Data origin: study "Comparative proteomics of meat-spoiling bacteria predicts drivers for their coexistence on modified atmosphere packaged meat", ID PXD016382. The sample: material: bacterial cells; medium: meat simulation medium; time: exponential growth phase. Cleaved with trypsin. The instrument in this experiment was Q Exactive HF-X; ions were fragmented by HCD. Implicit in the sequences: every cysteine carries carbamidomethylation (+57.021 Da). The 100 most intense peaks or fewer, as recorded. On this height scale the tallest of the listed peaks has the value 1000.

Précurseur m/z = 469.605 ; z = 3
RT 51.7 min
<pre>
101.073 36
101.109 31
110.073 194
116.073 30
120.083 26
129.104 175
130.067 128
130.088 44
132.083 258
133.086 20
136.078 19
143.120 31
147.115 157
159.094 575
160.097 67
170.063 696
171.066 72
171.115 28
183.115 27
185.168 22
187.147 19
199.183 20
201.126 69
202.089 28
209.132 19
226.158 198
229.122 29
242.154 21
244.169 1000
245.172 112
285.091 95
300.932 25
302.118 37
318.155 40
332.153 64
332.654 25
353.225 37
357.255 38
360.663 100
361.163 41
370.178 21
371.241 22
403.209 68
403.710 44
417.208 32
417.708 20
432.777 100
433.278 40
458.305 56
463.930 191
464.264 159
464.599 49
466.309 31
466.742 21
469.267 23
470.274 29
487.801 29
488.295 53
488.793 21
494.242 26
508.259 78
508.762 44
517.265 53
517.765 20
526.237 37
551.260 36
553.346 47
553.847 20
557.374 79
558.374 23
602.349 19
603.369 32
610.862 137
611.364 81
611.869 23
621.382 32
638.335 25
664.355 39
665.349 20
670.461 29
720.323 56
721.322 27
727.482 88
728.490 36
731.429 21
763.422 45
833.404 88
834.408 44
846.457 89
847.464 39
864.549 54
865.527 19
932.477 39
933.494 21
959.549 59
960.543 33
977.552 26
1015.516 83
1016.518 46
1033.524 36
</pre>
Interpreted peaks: y(1) +K 147.115; y(2) +P 244.169; y(3) +I 357.255; y(4) +T 458.305; y(5) +V 557.374; y(6) +I 670.461; y(7) +G 727.482; y(8) +H 864.549; y(8)^2 432.777; y(10)^2 +LQ 553.346; y(11)^2 +D 610.862; b(2) +WD 302.118; y(1)-18 129.104; y(1)-17 130.088; y(2)-18 226.158; y(9)-18^2 487.801; y(9)-17^2 488.295; y(11)-17^2 602.349; b(4)-17 526.237; b(5)-17^2 332.153; b(6)-17 720.323; b(6)-17^2 360.663; b(7)-17 833.404; b(7)-17^2 417.208; b(8)-17 932.477; b(8)-17^2 466.742; b(9)-17 1033.524; b(9)-17^2 517.265; prec-17^3 463.930; internal GI-28 143.120; internal GI 171.115; internal VT-18 183.115; internal VT 201.126; internal DL 229.122; internal LQ 242.154; internal DLQH 494.242; Imm-Q 101.073; Imm-K 101.109; Imm-H 110.073; Imm-W 159.094; Imm-W 13C 160.097; y(2) 13C 245.172; b(5)-17^2 13C 332.654; b(6)-17^2 13C 361.163; b(7)-17^2 13C 417.708; y(8)^2 13C 433.278; prec-17^3 13C 464.264; prec-17^3 13C2 464.599; y(9)-17^2 13C 488.793; b(9)-17^2 13C 517.765; y(10)^2 13C 553.847; y(5) 13C 558.374; y(11)^2 13C 611.364; y(11)^2 13C2 611.869; b(6)-17 13C 721.322; y(7) 13C 728.490; b(7)-17 13C 834.408
Plausible peptides: {"WDLQHGIVTIPK": "almost certain, 99%"}
Mods: none | Chemical formula: C66H103N17O17 | Calculated monoisotopic mass: 1405.7718 Da | Intensity explained: 66% | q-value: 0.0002 | Observed mass: 1405.793 Da | Stretches of unproven order: L3-Q4